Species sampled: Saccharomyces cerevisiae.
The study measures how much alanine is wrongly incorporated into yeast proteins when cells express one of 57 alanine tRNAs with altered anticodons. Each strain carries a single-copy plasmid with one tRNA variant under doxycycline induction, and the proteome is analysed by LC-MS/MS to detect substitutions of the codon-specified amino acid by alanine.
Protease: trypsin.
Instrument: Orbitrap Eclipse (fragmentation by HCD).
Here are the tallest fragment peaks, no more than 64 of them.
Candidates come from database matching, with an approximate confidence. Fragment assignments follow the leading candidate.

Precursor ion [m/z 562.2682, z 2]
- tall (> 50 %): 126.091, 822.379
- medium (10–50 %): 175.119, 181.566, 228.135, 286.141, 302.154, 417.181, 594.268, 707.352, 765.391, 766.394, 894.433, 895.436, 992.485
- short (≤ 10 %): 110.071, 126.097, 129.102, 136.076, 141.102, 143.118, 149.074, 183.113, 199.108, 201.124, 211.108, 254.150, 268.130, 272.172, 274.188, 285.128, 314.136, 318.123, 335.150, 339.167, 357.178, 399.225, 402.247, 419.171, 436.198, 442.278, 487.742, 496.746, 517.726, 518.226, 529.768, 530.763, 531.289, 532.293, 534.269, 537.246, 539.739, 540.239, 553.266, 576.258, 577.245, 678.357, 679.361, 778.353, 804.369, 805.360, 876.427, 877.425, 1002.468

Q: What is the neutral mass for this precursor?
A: 1122.522 Da, found by subtracting 1.00728 from the m/z and multiplying the difference by 2.

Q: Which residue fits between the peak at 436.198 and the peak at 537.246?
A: Observed 101.048, residue mass 101.048, matched to threonine (T).

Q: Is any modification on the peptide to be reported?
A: Yes. Modification entry: acetylation on K2 and carbamidomethylation on C8.

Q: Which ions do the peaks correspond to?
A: 175.119: y1 | 335.150: y2 | 436.198: y3 | 537.246: y4 | 594.268: y5 | 707.352: y6 | 822.379: y7 | 992.485: y8 | 496.746: y8^2+ | 302.154: b2 | 417.181: b3 | 318.123: y2-17 | 419.171: y3-17 | 576.258: y5-18 | 577.245: y5-17 | 804.369: y7-18 | 805.360: y7-17 | 487.742: y8-18^2+ | 285.128: b2-17 | 553.266: p-18^2+ | 286.141: int. K(+42.01)D | 399.225: int. K(+42.01)DL | 126.091: Imm-K(ac)-17 | 143.118: Imm-K(ac)

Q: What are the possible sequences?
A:
#1 MK(+42.01)DLGTTC(+57.02)R (firm)

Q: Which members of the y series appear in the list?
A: y1, y2, y3, y4, y5, y6, y7 and y8.

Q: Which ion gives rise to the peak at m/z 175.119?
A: m/z 175.119 represents y1, namely the last residue (R), charge 1+.